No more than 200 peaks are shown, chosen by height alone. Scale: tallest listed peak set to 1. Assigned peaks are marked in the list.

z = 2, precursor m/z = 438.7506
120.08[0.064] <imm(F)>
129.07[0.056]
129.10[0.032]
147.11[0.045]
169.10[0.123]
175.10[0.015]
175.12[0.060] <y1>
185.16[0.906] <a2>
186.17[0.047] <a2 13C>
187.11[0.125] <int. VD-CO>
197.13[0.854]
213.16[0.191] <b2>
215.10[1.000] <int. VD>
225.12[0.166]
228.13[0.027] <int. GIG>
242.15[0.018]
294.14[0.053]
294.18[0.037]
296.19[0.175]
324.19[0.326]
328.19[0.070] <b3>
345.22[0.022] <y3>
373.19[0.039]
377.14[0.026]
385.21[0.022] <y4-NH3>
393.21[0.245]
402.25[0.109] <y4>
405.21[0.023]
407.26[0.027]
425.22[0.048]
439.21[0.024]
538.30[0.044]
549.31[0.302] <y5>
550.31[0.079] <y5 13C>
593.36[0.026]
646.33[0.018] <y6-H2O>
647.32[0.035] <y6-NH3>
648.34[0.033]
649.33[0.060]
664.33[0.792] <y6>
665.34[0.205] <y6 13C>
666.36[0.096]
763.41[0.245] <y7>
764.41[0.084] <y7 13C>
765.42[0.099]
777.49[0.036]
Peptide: IVDFGIGR [near certain, 99%]
PTMs: none
Molecular formula: C40H65N11O11
Error: +0.2 ppm
Share of listed intensity explained: 62%
Bond coverage: 6 of 7
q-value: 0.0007
Protein match: Protein kinase domain-containing protein (C44C10.7, Q18615)
Measured neutral mass: 875.487 Da
Residues the ladder does not order: I6-G7

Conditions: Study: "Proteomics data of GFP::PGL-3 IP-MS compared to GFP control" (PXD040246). Organism: Caenorhabditis elegans. Sample conditions: material: embryos; treatment: heat stress (26 °C); extract: GFP-Trap immunoprecipitation. Digestion was done with trypsin. The measurements used Orbitrap Exploris 480 as the mass spectrometer and HCD for fragmentation.